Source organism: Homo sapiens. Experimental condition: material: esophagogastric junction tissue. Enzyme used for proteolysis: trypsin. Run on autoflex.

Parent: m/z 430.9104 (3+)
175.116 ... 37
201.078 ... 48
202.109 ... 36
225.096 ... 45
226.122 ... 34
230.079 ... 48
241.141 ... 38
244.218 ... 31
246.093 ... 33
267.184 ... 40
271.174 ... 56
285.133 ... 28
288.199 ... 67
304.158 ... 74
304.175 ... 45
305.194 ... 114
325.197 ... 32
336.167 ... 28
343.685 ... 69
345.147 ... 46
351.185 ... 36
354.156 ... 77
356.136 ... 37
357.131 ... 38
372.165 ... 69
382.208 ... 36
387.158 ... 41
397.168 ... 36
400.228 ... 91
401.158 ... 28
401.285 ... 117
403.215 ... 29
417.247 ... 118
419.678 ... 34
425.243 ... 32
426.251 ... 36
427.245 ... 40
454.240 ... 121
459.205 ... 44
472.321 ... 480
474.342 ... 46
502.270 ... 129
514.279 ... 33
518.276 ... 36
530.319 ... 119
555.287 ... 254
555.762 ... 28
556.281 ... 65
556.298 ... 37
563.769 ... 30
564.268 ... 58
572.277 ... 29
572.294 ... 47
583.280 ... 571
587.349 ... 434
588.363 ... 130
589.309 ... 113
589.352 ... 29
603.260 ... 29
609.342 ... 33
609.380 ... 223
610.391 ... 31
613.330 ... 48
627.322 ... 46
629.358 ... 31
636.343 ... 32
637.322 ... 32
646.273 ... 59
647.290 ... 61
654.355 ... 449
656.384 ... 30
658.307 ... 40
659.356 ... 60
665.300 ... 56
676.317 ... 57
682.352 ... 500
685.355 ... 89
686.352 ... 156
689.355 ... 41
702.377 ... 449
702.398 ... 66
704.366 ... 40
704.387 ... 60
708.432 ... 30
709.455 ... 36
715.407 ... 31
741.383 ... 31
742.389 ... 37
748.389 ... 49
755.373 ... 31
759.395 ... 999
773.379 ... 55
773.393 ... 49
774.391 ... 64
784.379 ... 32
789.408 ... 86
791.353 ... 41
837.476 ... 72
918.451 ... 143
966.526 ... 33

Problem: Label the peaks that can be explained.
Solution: {"y_1": 175.116, "y_2": 288.199, "y_3": 401.285, "y_4": 472.321, "y_5": 609.380, "y_5++": 305.194, "y_7": 837.476, "y_8": 966.526, "b_3": 325.197, "b_4": 454.240, "b_5": 583.280, "b_6": 682.352, "b_9++": 502.270, "y_2-NH3": 271.174, "a_5": 555.287, "a_6": 654.355, "precursor-NH3+++": 425.243}

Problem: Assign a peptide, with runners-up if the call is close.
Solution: RAPEEVHALLR
Certainty: 0.99
Also possible: none

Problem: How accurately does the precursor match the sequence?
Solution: The expected m/z is 430.9141, making the error -8.5 ppm.

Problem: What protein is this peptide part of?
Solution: Protein C-mannosyl-transferase DPY19L3 (DPY19L3, Q6ZPD9), residues 618 to 628.

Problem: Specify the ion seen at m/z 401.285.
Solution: m/z 401.285 corresponds to y_3, i.e. the last 3 residues (LLR), charge 1+.

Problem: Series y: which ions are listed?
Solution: y1, y2, y3, y4, y5, y7 and y8.